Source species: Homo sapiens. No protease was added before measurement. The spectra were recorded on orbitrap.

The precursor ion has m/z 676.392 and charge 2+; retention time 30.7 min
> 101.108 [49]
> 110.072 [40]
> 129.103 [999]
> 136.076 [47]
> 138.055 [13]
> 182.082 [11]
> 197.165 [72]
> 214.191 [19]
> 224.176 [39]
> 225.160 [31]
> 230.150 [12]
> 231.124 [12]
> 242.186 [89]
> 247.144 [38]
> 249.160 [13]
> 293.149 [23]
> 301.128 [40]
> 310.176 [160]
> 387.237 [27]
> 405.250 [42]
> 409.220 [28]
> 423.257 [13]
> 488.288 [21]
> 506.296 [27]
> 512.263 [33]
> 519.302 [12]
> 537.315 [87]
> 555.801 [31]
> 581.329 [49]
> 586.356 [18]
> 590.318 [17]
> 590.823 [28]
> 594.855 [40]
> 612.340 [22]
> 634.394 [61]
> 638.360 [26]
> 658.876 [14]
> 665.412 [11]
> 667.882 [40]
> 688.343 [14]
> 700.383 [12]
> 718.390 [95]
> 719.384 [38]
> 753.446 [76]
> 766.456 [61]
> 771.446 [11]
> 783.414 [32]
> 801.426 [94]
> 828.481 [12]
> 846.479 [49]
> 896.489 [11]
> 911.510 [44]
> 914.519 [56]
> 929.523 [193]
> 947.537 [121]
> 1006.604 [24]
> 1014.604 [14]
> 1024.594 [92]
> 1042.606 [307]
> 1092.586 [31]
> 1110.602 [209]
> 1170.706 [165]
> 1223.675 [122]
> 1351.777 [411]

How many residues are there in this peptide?
Residues: 11.

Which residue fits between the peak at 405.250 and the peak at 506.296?
The residue mass of threonine (T) is 101.048, which matches the gap of 101.046.

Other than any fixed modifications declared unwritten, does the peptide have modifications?
The answer is no.

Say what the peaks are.
182.082 y1 +Y; 310.176 y2 +K; 423.257 y3 +L; 581.329 y5 +GT; 718.390 y6 +H; 846.479 y7 +K; 947.537 y8 +T; 1110.602 y9 +Y; 555.801 y9(2+); 1223.675 y10 +L; 612.340 y10(2+); 242.186 b2 +KL; 405.250 b3 +Y; 506.296 b4 +T; 634.394 b5 +K; 771.446 b6 +H; 828.481 b7 +G; 929.523 b8 +T; 1042.606 b9 +L; 1170.706 b10 +K; 293.149 y2-NH3; 700.383 y6-H2O; 1092.586 y9-H2O; 224.176 b2-H2O; 225.160 b2-NH3; 387.237 b3-H2O; 488.288 b4-H2O; 753.446 b6-H2O; 911.510 b8-H2O; 1024.594 b9-H2O; 101.108 a1; 214.191 a2; 1014.604 a9; 667.882 precursor-NH3(2+); 1351.777 precursor; 230.150 TK internal; 409.220 HGTL internal; 110.072 H immonium; 136.076 Y immonium

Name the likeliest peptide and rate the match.
#1 KLYTKHGTLKY [confident]

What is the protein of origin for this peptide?
BOS complex subunit NOMO1 (NOMO1, Q15155), residues 57 to 67; it is shared, with other genes numbering 2.

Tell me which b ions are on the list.
b2, b3, b4, b5, b6, b7, b8, b9 and b10.